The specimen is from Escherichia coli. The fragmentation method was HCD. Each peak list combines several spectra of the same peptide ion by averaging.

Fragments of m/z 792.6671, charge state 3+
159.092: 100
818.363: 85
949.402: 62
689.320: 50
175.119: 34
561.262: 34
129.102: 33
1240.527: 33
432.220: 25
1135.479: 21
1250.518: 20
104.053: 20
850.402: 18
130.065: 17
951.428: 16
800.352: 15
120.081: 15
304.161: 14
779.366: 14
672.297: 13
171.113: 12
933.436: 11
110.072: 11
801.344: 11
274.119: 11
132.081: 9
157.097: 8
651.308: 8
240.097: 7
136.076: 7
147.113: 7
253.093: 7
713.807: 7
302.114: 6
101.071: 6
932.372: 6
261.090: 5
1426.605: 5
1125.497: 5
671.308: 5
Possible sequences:
1. IGEVHDGAATM[Carboxy]DWMEQEQER [99%]
Formula: C97H146N28O38S2 | Calculated monoisotopic mass: 2374.9794 Da | Backbone bonds with an ion: 13 of 19 | Protein's organism: Escherichia coli
Ion assignments: 175.12 is y1; 304.16 is y2; 432.22 is y3; 561.26 is y4; 689.32 is y5; 818.36 is y6; 949.40 is y7; 1135.48 is y8; 1250.52 is y9; 171.11 is b2; 651.31 is b6; 779.37 is b8; 850.40 is b9; 671.31 is y5-H2O; 672.30 is y5-NH3; 800.35 is y6-H2O; 801.34 is y6-NH3; 932.37 is y7-NH3; 933.44 is b10-H2O; 253.09 is int. HD; 261.09 is int. ME; 274.12 is int. DW-CO; 302.11 is int. DW; 101.07 is Imm-Q; 104.05 is Imm-M; 110.07 is Imm-H; 159.09 is Imm-W